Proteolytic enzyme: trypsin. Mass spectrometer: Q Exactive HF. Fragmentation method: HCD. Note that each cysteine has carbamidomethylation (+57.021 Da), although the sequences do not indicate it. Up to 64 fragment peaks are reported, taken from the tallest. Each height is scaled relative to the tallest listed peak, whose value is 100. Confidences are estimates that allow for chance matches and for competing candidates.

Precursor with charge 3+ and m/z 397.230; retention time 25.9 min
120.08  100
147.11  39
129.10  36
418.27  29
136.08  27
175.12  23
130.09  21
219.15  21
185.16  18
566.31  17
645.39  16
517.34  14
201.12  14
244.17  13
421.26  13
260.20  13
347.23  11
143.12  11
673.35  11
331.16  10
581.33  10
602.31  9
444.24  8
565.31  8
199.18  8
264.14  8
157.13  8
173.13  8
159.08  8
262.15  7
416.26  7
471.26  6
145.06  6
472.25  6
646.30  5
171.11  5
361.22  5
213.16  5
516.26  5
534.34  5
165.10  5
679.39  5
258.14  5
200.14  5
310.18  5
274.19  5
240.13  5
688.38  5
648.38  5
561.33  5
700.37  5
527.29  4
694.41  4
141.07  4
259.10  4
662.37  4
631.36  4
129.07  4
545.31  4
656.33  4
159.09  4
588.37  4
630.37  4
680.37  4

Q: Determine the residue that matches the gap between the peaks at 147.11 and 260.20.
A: The gap equals 113.09 and corresponds to leucine or isoleucine (L/I), which has a residue mass of 113.08.

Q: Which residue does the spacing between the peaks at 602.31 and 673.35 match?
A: They sit 71.04 apart, and that matches alanine (A) (residue mass 71.04).

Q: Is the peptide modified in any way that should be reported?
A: None.

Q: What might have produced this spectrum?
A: KSDLTGAVASIK (high)

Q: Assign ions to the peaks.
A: 147.11 y1, 260.20 y2, 347.23 y3, 418.27 y4, 517.34 y5, 588.37 y6, 645.39 y7, 331.16 b3, 444.24 b4, 602.31 b6, 673.35 b7, 129.10 y1-H2O, 130.09 y1-NH3, 201.12 y4-NH3++, 421.26 y9-H2O++, 264.14 b5-H2O++, 240.13 VAS-H2O internal, 258.14 VAS internal

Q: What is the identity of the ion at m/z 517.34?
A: The ion at m/z 517.34 is y5, corresponding to the last 5 residues (VASIK), charge 1+.